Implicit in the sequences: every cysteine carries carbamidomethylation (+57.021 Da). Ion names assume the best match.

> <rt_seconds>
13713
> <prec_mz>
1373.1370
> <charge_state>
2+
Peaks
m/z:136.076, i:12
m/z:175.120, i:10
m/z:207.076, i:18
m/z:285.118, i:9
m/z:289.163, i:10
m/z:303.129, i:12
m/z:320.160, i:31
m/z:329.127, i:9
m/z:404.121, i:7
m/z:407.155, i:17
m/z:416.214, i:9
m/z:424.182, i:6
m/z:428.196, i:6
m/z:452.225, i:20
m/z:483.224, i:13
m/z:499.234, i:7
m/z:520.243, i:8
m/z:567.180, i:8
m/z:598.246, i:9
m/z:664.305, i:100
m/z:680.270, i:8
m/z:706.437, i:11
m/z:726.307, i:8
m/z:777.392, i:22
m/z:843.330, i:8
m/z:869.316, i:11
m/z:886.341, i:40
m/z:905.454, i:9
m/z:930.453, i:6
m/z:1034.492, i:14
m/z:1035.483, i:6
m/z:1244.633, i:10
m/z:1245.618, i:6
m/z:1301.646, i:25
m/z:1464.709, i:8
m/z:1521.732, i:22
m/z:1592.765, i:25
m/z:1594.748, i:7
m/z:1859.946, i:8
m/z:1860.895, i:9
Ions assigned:
175.120	y1
289.163	y2
452.225	y3
664.305	y5
777.392	y6
905.454	y7
1034.492	y8
1244.633	y10
1301.646	y11
1464.709	y12
1521.732	y13
1592.765	y14
1859.946	y17
930.453	y17^2+
207.076	b1
320.160	b2
483.224	b3
598.246	b4
726.307	b5
886.341	b6
869.316	b6-NH3
329.127	int. CPA
404.121	int. DQC
407.155	int. YDQ
428.196	int. CPAV
520.243	int. IYDQ
136.076	Imm-Y
Interpretation: [Carbamyl]-YIYDQCPAVAGYGPIEQLPDYNR
Confidence: near certain
Mods: carbamylation on the N-terminus | Formula: C123H177N31O39S | Calculated monoisotopic mass: 2744.2541 Da | Organism: Homo sapiens | Measured neutral mass: 2744.259 Da | Order not fixed by the main ion series: P7-V9, P14-I15, P19-D20

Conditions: Sample origin: Homo sapiens. Cleavage enzyme: trypsin. Precursors were fragmented using HCD.